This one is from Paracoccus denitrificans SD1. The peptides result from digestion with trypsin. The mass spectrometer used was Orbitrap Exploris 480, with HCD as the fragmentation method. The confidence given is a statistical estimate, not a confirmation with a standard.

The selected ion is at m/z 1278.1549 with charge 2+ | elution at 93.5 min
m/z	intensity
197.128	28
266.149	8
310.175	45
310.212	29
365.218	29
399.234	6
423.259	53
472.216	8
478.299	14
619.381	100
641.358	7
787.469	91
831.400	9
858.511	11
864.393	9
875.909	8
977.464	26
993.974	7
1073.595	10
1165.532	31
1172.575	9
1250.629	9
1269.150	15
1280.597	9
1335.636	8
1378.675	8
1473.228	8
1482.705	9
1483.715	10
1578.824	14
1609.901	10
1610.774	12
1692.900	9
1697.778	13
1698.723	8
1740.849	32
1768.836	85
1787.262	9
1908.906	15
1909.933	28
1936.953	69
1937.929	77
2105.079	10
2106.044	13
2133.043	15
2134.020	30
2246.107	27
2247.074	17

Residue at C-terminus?
Lysine, symbol K.

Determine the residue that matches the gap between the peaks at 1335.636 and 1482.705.
Gap 147.069: phenylalanine (F), residue mass 147.068.

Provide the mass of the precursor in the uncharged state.
Multiplying (m/z − 1.00728) by 2 gives a neutral mass of 2554.295 Da.

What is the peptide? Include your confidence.
  GREETSGFIGMIGFGASAPAPVLYK (prob. 99%)

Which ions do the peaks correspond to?
619.381 [y5], 787.469 [y7], 1768.836 [b18], 1936.953 [b20], 423.259 [y3], 310.175 [y2], 1165.532 [b11], 365.218 [internal PAPV], 310.212 [internal PVL], 197.128 [internal PV], 2246.107 [b23], 977.464 [b9], 1269.150 [precursor-H2O^2+], 2133.043 [b22], 478.299 [internal PAPVL], 1578.824 [y16], 1697.778 [b17], 1610.774 [b16], 858.511 [y8], 1073.595 [y11], 1483.715 [b14 13C], 864.393 [b8], 1482.705 [b14], 875.909 [b18-H2O^2+], 472.216 [b4], 1335.636 [b13], 266.149 [internal PAP]